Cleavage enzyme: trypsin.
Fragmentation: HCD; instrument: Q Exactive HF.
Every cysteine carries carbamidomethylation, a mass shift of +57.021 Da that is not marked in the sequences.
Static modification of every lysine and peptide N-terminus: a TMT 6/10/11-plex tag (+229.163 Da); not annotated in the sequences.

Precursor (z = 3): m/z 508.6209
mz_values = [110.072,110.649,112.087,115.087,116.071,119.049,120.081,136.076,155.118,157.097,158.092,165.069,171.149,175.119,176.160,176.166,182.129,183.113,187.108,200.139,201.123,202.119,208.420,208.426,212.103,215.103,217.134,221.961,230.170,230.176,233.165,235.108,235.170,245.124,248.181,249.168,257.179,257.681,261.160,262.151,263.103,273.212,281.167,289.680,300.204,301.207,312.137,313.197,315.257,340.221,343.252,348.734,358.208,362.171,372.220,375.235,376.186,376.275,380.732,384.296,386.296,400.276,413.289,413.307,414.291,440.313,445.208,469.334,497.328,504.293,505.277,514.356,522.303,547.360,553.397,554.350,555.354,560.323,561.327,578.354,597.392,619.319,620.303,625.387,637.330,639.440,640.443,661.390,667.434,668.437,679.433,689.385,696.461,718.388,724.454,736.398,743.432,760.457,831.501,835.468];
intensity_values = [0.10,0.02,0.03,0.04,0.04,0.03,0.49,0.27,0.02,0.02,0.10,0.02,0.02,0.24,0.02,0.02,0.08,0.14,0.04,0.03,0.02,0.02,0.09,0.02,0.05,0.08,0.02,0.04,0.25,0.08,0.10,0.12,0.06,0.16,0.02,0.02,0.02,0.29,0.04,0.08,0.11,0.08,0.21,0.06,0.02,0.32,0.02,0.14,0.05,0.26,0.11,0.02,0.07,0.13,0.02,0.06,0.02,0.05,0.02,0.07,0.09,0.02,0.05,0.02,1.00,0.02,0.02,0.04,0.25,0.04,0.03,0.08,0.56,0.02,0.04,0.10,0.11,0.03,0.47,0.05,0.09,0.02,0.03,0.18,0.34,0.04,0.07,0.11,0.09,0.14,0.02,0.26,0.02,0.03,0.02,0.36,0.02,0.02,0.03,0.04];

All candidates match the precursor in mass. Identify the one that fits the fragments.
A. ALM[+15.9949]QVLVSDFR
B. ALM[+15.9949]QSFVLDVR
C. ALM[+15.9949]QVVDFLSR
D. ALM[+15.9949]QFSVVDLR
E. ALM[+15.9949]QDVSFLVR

C: ALM[+15.9949]QVVDFLSR. b and y ions with a match: 7 for A, 6 for B, 11 for C, 7 for D and 6 for E.

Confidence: 0.99
Annotated peaks:
R-NH3 immonium 112.09
F immonium 120.08
y1-NH3 158.09
y1 175.12
int. LS-H2O 183.11
int. VD-CO 187.11
int. LS 201.12
int. VD 215.10
intact tag 230.17
int. FL-CO 233.17
int. DF-CO 235.11
y2-NH3 245.12
int. FL 261.16
y2 262.15
int. DF 263.10
a1 273.21
b1 301.21
y3-NH3 358.21
int. VDF 362.17
y3 375.24
int. DFL 376.19
a2 386.30
b2 414.29
b3-CH4SO 497.33
y4-H2O 504.29
y4-NH3 505.28
y4 522.30
b3 561.33
y5-H2O 619.32
y5-NH3 620.30
b4-CH4SO 625.39
y5 637.33
a4 661.39
b4 689.39
y6-H2O 718.39
b5-CH4SO 724.45
y6 736.40
y7 835.47